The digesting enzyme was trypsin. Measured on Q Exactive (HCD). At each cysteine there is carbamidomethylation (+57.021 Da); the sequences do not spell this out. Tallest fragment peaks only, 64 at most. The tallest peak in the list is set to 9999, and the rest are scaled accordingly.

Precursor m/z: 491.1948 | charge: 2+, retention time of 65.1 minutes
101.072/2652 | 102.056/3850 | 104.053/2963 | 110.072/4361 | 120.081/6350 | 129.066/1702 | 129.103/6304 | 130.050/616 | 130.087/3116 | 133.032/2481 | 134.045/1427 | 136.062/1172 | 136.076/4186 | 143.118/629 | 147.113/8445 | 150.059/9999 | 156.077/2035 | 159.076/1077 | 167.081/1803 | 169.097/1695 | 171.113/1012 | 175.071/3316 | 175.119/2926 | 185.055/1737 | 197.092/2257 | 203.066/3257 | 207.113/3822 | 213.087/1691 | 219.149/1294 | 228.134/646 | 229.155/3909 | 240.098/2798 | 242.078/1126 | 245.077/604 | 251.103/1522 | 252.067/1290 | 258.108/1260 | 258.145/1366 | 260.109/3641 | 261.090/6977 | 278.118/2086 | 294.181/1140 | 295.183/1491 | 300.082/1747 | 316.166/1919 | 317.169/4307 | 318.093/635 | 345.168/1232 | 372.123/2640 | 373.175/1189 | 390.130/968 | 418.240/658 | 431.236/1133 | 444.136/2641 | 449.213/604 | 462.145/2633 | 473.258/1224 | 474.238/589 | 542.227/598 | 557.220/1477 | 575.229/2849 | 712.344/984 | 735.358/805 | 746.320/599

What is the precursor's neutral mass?
It comes to 980.375 Da, via (m/z − 1.00728) × 2.

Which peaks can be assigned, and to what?
150.059 = y1; 261.090 = y2-NH3; 102.056 = imm E; 175.071 = a2; 203.066 = b2; 104.053 = imm M; 575.229 = b6; 101.072 = imm Q; 444.136 = b5-H2O; 462.145 = b5; 278.118 = y2; 300.082 = b3-H2O; 185.055 = b2-H2O; 557.220 = b6-H2O; 258.145 = int SGL; 390.130 = y3-NH3; 318.093 = b3

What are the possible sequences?
DSDSGLEQM (prob. 99%)

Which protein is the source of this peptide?
Myeloid leukemia factor 2 (MLF2, Q15773, Homo sapiens), residues 143 to 151 (shared; other genes: 6).

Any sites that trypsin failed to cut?
It has none.

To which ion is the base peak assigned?
Ion: y1. m/z: 150.059. Corresponds to the last residue (M), charge 1+.

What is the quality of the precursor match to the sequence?
Error in ppm: -0.7 (calculated m/z 491.1951).